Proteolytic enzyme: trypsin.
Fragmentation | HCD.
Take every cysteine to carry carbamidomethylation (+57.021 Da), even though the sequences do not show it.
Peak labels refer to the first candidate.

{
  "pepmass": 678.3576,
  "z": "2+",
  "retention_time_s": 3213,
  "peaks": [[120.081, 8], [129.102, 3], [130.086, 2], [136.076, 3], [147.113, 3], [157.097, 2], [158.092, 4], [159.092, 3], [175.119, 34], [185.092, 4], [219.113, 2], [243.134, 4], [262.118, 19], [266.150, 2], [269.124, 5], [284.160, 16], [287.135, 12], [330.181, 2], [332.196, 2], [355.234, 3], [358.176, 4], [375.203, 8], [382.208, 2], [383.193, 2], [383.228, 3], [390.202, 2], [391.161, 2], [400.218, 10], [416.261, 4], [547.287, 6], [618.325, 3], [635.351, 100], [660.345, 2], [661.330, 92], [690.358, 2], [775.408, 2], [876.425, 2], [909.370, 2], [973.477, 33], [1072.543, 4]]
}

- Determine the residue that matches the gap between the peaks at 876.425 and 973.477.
  Difference 97.052, in line with proline (P) (residue mass 97.053).

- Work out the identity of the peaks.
  157.097 [a2], 158.092 [y1-17], 175.119 [y1], 185.092 [b2], 266.150 [b3-18], 284.160 [b3], 355.234 [a4], 383.193 [internal VPGE], 383.228 [b4], 690.358 [y6], 876.425 [y8], 973.477 [y9], 1072.543 [y10]

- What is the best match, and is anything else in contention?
  SPVVPGEVVAMDR
How sure: very likely, 90%

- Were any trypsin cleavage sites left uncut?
  Missed sites: 0.

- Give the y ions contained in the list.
  y1, y6, y8, y9 and y10.

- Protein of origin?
  Polypeptide N-acetylgalactosaminyltransferase 15 (GALNT15, Q8N3T1), residues 361 to 373.